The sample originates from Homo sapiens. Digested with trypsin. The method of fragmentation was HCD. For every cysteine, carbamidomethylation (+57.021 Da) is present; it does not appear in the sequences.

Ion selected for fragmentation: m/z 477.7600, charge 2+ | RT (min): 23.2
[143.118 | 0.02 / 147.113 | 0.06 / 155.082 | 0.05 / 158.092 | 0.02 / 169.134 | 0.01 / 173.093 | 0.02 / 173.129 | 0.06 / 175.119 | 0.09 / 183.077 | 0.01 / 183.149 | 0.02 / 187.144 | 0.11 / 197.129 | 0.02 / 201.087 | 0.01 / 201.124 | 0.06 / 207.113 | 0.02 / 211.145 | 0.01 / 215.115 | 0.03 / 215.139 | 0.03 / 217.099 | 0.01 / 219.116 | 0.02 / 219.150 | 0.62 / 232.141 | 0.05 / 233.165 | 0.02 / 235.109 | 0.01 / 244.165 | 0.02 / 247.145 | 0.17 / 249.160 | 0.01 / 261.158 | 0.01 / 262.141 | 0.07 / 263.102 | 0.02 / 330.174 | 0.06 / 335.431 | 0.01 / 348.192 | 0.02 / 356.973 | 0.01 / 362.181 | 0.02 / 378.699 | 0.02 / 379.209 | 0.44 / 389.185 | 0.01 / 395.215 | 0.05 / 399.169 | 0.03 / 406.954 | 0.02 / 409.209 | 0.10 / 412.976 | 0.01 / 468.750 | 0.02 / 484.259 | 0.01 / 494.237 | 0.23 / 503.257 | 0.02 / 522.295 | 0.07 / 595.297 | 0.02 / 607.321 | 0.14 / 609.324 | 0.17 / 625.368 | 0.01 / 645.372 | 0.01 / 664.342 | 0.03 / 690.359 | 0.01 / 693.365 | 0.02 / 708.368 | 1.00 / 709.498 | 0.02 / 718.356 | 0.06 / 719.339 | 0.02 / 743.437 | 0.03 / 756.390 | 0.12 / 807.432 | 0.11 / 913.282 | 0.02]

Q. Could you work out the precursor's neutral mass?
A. That works out to 953.505 Da: (m/z − 1.00728) × 2.

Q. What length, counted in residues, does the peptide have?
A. 8 amino acid residues.

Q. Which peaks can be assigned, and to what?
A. y1 = 175.119 | y2 = 232.141 | y3 = 379.209 | y4 = 494.237 | y5 = 607.321 | y6 = 708.368 | y7 = 807.432 | b2 = 247.145 | b3 = 348.192 | y1-NH3 = 158.092 | y2-NH3 = 215.115 | y3-NH3 = 362.181 | y6-H2O = 690.359 | y7-H2O(2+) = 395.215 | a2 = 219.150 | precursor-H2O(2+) = 468.750 | int VT-CO = 173.129 | int TL-CO = 187.144 | int TL-H2O = 197.129 | int VT = 201.124 | int TL = 215.139 | int DF-CO = 235.109 | int DF = 263.102

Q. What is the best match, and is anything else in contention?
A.
  FVTLDFGR (90%)

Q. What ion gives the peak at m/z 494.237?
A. At m/z 494.237 the ion is y4, which denotes the last 4 residues (DFGR), charge 1+.